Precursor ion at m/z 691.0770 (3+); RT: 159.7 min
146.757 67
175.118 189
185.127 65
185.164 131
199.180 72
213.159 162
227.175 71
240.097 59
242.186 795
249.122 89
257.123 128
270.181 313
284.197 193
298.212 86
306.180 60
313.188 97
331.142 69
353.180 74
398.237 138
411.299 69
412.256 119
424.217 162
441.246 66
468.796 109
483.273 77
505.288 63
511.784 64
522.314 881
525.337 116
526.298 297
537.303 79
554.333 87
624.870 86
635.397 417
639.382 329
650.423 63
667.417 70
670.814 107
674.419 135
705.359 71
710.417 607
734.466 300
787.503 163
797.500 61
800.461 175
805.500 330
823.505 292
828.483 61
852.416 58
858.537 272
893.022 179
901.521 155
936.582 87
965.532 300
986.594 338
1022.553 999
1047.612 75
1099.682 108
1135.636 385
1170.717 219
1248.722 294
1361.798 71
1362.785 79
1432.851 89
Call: [Carbamidomethyl]-IVQQIAILIGC[Carbamidomethyl]AVLPHLR
Posterior probability: 0.70
Measured neutral mass: 2070.209 Da
Ions assigned: 175.118 (y1), 185.127 (internal IA), 185.164 (internal VL-CO), 199.180 (internal IL-CO), 213.159 (internal VL), 227.175 (internal IL), 242.186 (a2), 257.123 (internal QQ), 270.181 (b2), 284.197 (internal LIG), 298.212 (internal IAI), 313.188 (internal QIA), 331.142 (internal IGC[Carbamidomethyl]), 398.237 (b3), 411.299 (internal IAIL), 441.246 (internal QQIA), 483.273 (y8++), 505.288 (y4-NH3), 511.784 (y9++), 522.314 (y4), 526.298 (b4), 624.870 (y11++), 635.397 (y5), 639.382 (b5), 710.417 (b6), 734.466 (y6), 805.500 (y7), 823.505 (b7), 893.022 (y16-NH3++), 901.521 (y16++), 936.582 (b8), 965.532 (y8), 1022.553 (y9), 1135.636 (y10), 1248.722 (y11), 1361.798 (y12), 1432.851 (y13)

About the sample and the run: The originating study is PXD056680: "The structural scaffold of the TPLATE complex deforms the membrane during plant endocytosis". The sample was sourced from Arabidopsis thaliana. Enzymatic digestion was performed using trypsin.